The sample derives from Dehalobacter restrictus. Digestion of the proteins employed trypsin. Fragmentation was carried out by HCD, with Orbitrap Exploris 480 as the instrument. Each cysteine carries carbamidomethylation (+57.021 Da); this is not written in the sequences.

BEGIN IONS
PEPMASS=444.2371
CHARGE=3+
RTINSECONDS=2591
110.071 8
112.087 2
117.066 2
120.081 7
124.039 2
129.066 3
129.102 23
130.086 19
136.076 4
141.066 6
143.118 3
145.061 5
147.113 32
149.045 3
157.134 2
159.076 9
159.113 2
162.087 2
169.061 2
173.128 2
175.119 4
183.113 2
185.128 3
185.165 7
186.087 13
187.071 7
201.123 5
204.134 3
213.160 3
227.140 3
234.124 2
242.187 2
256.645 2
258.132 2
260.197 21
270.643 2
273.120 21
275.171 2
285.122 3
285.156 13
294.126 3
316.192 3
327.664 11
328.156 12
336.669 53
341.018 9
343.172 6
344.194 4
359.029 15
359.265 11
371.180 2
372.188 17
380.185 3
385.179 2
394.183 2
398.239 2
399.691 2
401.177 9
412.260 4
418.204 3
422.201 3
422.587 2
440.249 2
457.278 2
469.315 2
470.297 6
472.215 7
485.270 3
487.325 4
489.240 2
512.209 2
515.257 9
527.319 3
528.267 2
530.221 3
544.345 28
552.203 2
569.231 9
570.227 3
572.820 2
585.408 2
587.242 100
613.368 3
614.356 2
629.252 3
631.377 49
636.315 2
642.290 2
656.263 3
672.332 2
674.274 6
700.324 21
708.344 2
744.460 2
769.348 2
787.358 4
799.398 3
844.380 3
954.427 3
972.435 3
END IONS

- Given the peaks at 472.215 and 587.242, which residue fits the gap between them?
  With a residue mass of 115.027, aspartate (D) matches the gap of 115.027.

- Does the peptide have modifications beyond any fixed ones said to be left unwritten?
  Negative.

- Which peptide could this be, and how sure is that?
  GEREDLSGQVIK - 99%

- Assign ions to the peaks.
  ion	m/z
b5	587.24
y6	631.38
y1	147.11
y5	544.35
y1-H2O	129.10
y2	260.20
b6	700.32
internal-SGQ	273.12
y1-NH3	130.09
internal-SGQV	372.19
internal-GQV	285.16
internal-GQ	186.09
y3	359.27
a2	159.08
internal-RED	401.18
b5-H2O	569.23
internal-VI-CO	185.17
b4	472.22
b2	187.07
b3	343.17
y4-NH3	470.30
internal-SG	145.06
internal-LS	201.12
y4	487.33
b7	787.36
internal-VI	213.16
b5^2	294.13
y5-NH3	527.32
b5-H2O^2	285.12
internal-ERED	530.22
b9	972.44
y6-H2O	613.37
b9-H2O	954.43
y6^2	316.19
b8	844.38
a6	672.33
y2-H2O	242.19
internal-SG-CO	117.07
b2-H2O	169.06
y7	744.46
y10^2	572.82
internal-GQVI	398.24
b7-H2O	769.35
y4-H2O	469.32
internal-LS-H2O	183.11
immonium R-NH3	112.09
y6-NH3	614.36
b7^2	394.18
internal-LS-CO	173.13
b7-H2O^2	385.18

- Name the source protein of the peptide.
  Molybdenum cofactor biosynthesis protein (GQ588_12055, A0A857DLJ8), residues 16 to 27.

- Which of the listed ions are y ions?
  y1, y2, y3, y4, y5, y6, y7 and y10.